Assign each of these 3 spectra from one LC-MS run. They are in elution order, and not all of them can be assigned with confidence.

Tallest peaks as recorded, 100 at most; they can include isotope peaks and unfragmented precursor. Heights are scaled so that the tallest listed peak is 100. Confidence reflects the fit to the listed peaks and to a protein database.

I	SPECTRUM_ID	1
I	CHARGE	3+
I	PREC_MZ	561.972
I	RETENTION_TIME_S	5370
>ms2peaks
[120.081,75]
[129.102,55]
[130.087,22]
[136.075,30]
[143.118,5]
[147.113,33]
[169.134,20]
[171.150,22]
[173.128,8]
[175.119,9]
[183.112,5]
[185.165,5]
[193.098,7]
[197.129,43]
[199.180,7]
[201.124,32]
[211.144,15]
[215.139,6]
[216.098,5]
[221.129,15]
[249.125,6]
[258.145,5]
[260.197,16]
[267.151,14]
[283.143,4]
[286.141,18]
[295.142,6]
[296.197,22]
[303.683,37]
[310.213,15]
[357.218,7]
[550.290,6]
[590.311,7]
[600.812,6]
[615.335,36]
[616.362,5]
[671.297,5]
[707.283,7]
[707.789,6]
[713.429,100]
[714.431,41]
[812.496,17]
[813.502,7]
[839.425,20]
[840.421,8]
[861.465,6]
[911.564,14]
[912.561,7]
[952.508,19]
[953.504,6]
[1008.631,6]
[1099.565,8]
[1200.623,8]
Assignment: N[Deamidated]GIVVTFISHPEELK
Posterior probability: 90%
Annotated peaks: Imm-F 120.08, y1-H2O 129.10, y5 615.34, y1 147.11, y1-NH3 130.09, y7 839.43, y8 952.51, b3 286.14, y2 260.20, y10 1200.62, y9 1099.57, y9^2 550.29, y8 iso1 953.50, y10^2 600.81, a3 258.15

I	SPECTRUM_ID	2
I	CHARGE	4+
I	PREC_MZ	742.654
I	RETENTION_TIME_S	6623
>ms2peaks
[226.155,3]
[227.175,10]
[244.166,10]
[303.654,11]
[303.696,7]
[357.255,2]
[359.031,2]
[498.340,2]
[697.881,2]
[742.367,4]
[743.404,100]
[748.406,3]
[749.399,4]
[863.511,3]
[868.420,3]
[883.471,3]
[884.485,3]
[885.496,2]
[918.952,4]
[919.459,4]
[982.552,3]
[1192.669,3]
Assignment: LLEGIKDNVQ[Deamidated]TFITTTSLEHLQQLPK
Posterior probability: 50%
Runners-up: LLEGIKDNVQTFITTTSLEHLQQLPK at M+1 [30%]; LLEGIKDN[Deamidated]VQTFITTTSLEHLQQLPK [10%]
The extra dalton could be deamidation or an isotope peak.
Annotated peaks (first sequence): y2 244.17, b2 227.18, y7 863.51, y2-H2O 226.16, b8 883.47, y13^2 748.41, b9 982.55, y10 1192.67, y12^2 697.88, y3 357.26

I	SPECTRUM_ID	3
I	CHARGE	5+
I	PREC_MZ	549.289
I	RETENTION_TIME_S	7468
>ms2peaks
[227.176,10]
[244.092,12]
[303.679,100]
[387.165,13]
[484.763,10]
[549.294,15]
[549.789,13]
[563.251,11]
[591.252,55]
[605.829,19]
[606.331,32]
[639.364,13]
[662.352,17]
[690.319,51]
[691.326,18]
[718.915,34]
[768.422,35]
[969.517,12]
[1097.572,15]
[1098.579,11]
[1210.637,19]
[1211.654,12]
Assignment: DRN[Deamidated]GFVMGEGAAVLILESLEHAQKR at M+1
Posterior probability: 90%
Annotated peaks: b5 591.25, b6 690.32, y6 768.42, y12^2 718.92, y10^2 iso1 606.33, y10^2 605.83, y10 1210.64, b6 iso1 691.33, y9 1097.57, b3 387.17, y5 639.36, internal GEG 244.09, y9 iso1 1098.58, y8^2 484.76, internal LI 227.18

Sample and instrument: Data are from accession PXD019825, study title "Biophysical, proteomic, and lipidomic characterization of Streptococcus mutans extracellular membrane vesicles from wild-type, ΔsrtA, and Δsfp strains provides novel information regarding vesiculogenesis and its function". The biological material was derived from Streptococcus mutans serotype C. Experimental condition: material: cytoplasmic membrane; medium: Terleckyj defined medium; genotype: wild type. The enzyme used for digestion was trypsin. Data were collected on Q Exactive HF.